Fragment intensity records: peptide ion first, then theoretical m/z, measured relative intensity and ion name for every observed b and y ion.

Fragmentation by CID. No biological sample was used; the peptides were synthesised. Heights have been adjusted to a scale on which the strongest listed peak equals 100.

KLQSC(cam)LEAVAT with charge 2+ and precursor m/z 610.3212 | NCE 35
(191.1026,4) y2
(242.1863,1) b2
(290.1711,1) y3
(309.1574,1) b5^2
(361.2082,1) y4
(370.2449,3) b3
(430.2207,1) b7^2
(457.2769,2) b4
(465.7393,13) b8^2
(490.2508,1) y5
(515.2735,70) b9^2
(550.7921,100) b10^2
(603.3348,2) y6
(617.3076,1) b5
(730.3916,2) b6
(763.3655,1) y7
(850.3975,1) y8
(859.4342,5) b7
(930.4713,16) b8
(978.4561,1) y9
(1029.5398,33) b9
(1091.5402,1) y10
(1100.5769,1) b10

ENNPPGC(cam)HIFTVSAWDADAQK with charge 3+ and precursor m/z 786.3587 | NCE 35
(231.1214,1) y4^2
(244.0928,4) b2
(275.1714,2) y2
(324.1534,2) y6^2
(346.2085,5) y3
(358.1357,5) b3
(417.1931,4) y7^2
(452.7116,3) y8^2
(461.2354,10) y4
(496.2276,5) y9^2
(510.2218,2) b9^2
(532.2725,13) y5
(545.7618,2) y10^2
(552.2413,1) b5
(583.7560,8) b10^2
(596.2856,7) y11^2
(634.2798,5) b11^2
(647.2995,34) y6
(669.8199,5) y12^2
(683.8141,26) b12^2
(726.3619,4) y13^2
(727.3301,18) b13^2
(762.8486,30) b14^2
(769.2933,15) b7
(794.8914,1) y14^2
(833.3788,83) y7
(855.8883,10) b15^2
(874.9067,2) y15^2
(903.4174,4) y16^2
(904.4159,30) y8
(906.3523,2) b8
(913.4017,10) b16^2
(948.9203,9) b17^2
(951.9438,25) y17^2
(991.4479,54) y9
(1000.4702,100) y18^2
(1006.4338,5) b18^2
(1019.4363,3) b9
(1041.9524,4) b19^2
(1057.4917,26) y19^2
(1090.5164,9) y10
(1105.9817,14) b20^2
(1114.5131,2) y20^2
(1166.5048,2) b10
(1191.5641,11) y11
(1267.5525,1) b11
(1338.6324,3) y12
(1366.6208,3) b12
(1451.7166,1) y13
(1524.6899,1) b14

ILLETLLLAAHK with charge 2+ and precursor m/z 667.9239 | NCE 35
(227.1754,23) b2
(284.1717,9) y2
(340.2595,10) b3
(355.2088,17) y3
(383.2527,1) y7^2
(426.2459,41) y4
(433.7766,3) y8^2
(469.3021,7) b4
(498.2979,5) y9^2
(539.3300,46) y5
(554.8398,100) y10^2
(570.3497,12) b5
(594.8712,1) b11^2
(611.3819,34) y11^2
(652.4141,58) y6
(683.4338,17) b6
(765.4981,35) y7
(796.5179,22) b7
(866.5458,62) y8
(909.6019,10) b8
(980.6390,9) b9
(995.5884,50) y9
(1051.6761,5) b10
(1108.6725,59) y10
(1188.7351,12) b11
(1221.7566,2) y11

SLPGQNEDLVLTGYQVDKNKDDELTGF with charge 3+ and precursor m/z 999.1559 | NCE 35
(298.1761,1) b3
(324.1554,1) y3
(355.1976,1) b4
(437.2395,1) y4
(462.7191,1) y8^2
(483.2562,1) b5
(566.2820,2) y5
(583.7880,1) y10^2
(597.2991,1) b6
(641.3015,3) y11^2
(681.3090,2) y6
(690.8357,1) y12^2
(726.3417,1) b7
(796.3359,2) y7
(836.3967,3) y14^2
(841.3687,1) b8
(864.9074,4) y15^2
(915.4312,4) y16^2
(924.4309,1) y8
(954.4527,3) b9
(971.9733,9) y17^2
(1021.5074,6) y18^2
(1036.5184,1) b19^2
(1038.4739,2) y9
(1053.5211,1) b10
(1078.0496,8) y19^2
(1100.5659,1) b20^2
(1135.5630,9) y20^2
(1158.0793,3) b21^2
(1166.5688,1) y10
(1166.6052,1) b11
(1200.0842,8) y21^2
(1215.5928,3) b22^2
(1257.1057,25) y22^2
(1267.6528,2) b12
(1280.1141,1) b23^2
(1281.5957,1) y11
(1321.1350,4) y23^2
(1324.6743,1) b13
(1336.6561,2) b24^2
(1349.6458,17) y24^2
(1380.6642,1) y12
(1398.1721,100) y25^2
(1415.6907,1) b26^2
(1508.7228,1) y13
(1615.7963,1) b15
(1714.8646,1) b16
(1728.8075,1) y15
(1829.8552,1) y16
(1829.8916,1) b17
(1942.9392,1) y17

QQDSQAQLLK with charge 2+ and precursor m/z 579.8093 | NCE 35
(257.1244,8) b2
(260.1969,28) y2
(350.7213,1) y6^2
(372.1514,3) b3
(373.2809,45) y3
(451.7507,5) y8^2
(459.1834,2) b4
(501.3395,47) y4
(515.7800,4) y9^2
(572.3766,100) y5
(587.2420,1) b5
(658.2791,5) b6
(700.4352,29) y6
(786.3376,3) b7
(787.4672,29) y7
(899.4218,7) b8
(902.4942,36) y8
(1012.5058,9) b9
(1030.5527,4) y9

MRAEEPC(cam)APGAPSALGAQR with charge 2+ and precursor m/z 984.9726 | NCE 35
(288.1489,2) b2
(303.1775,1) y2
(359.1860,2) b3
(374.2146,1) y3
(431.2361,3) y4
(435.7432,1) y9^2
(464.2540,1) y10^2
(488.2286,19) b4
(512.7803,1) y11^2
(544.3202,2) y5
(548.2989,1) y12^2
(550.2366,1) b10^2
(585.7552,1) b11^2
(615.3573,3) y6
(617.2712,40) b5
(628.3142,1) y13^2
(634.2816,1) b12^2
(676.8406,1) y14^2
(677.7975,1) b13^2
(702.3893,1) y7
(713.3161,1) b14^2
(714.3239,1) b6
(741.3619,1) y15^2
(798.3689,1) b16^2
(799.4421,21) y8
(841.4017,1) y17^2
(870.4792,5) y9
(874.3546,5) b7
(897.9167,1) b18^2
(919.4523,4) y18^2
(927.5007,5) y10
(945.3917,22) b8
(1024.5535,53) y11
(1042.4445,2) b9
(1095.5906,13) y12
(1099.4659,5) b10
(1170.5031,22) b11
(1255.6212,3) y13
(1267.5558,1) b12
(1352.6740,100) y14
(1354.5879,6) b13
(1425.6250,5) b14
(1481.7166,14) y15
(1538.7090,7) b15
(1595.7305,3) b16
(1610.7592,2) y16
(1666.7676,4) b17
(1681.7963,8) y17
(1794.8262,9) b18